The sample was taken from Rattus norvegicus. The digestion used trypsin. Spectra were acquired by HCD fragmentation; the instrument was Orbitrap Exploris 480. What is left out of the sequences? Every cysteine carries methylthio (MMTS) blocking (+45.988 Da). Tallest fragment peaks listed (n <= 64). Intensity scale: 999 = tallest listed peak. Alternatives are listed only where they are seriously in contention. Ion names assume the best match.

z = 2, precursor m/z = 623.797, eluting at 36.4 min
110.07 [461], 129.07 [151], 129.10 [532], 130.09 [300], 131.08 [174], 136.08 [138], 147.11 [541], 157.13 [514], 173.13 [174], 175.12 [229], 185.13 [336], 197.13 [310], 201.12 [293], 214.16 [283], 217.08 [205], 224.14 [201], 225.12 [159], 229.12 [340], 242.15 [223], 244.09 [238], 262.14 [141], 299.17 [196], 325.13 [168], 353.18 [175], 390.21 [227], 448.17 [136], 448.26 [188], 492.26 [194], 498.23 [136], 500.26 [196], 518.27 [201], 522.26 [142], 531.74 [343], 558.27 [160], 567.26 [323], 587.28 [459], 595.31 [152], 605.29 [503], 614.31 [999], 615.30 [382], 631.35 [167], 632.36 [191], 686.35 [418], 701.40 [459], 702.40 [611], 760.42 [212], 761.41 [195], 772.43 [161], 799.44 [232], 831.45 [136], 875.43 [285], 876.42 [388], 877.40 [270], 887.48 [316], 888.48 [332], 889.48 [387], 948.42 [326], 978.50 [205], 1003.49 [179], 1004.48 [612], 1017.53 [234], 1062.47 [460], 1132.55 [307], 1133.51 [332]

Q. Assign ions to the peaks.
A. y1 +K at 147.11, y2 +D at 262.14, y5 +HST at 587.28, y6 +V at 686.35, y7 +I at 799.44, y8 +C at 948.42, y9 +N at 1062.47, y9 2+ at 531.74, y10 +A at 1133.51, y10 2+ at 567.26, b2 +IA at 185.13, b3 +N at 299.17, b4 +C at 448.17, y1-H2O at 129.10, y1-NH3 at 130.09, a2 at 157.13, p-NH3 2+ at 615.30, imm. H at 110.07

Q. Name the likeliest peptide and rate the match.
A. IANCIVHSTDK - good

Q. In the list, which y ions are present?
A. y1, y2, y5, y6, y7, y8, y9 and y10.